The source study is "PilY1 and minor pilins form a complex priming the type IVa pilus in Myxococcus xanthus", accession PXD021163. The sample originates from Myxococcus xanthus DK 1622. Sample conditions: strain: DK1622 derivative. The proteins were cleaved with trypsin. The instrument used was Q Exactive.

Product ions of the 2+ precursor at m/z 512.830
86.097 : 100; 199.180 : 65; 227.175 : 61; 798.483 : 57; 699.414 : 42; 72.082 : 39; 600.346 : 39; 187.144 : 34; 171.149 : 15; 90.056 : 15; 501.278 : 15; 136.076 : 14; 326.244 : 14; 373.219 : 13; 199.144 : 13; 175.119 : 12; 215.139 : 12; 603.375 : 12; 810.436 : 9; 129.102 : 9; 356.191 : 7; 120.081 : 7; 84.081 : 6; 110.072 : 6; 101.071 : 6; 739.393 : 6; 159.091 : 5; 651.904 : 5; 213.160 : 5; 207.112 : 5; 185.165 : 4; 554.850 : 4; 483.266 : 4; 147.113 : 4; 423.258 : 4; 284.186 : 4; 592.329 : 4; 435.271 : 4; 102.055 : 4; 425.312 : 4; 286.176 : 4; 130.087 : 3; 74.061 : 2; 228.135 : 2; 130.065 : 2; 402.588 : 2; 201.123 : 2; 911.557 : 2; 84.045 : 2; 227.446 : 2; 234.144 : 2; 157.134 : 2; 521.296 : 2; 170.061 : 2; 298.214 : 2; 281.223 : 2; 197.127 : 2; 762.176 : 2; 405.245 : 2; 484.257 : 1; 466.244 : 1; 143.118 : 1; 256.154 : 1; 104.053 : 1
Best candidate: LLVVVQPTR
Est. probability: 99%
Modified residues: none
Intensity explained: 71%
Cleavages seen: 6 of 8
Protein's organism: Myxococcus xanthus
Neutral mass: 1023.645 Da
Residues the ladder does not order: P7-T8
Annotation:
| m/z | ion |
|---|---|
| 72.082 | immonium V |
| 74.061 | immonium T |
| 84.045 | immonium Q-NH3 |
| 86.097 | immonium L/I |
| 101.071 | immonium Q |
| 171.149 | int. VV-CO |
| 175.119 | y1 |
| 185.165 | int. LV-CO |
| 199.144 | int. VV |
| 199.180 | a2 |
| 213.160 | int. LV |
| 227.175 | b2 |
| 228.135 | int. VQ |
| 298.214 | int. VVV |
| 326.244 | b3 |
| 356.191 | y3-NH3 |
| 373.219 | y3 |
| 425.312 | b4 |
| 483.266 | y4-H2O |
| 501.278 | y4 |
| 600.346 | y5 |
| 699.414 | y6 |
| 798.483 | y7 |
Probably co-isolated: TLAFASSLSK, charge 2, m/z 512.79; its peaks: y1 147.113, b2 215.139, y2 234.144, b3 286.176, y5 521.296, y6 592.329, y7 739.393, y8 810.436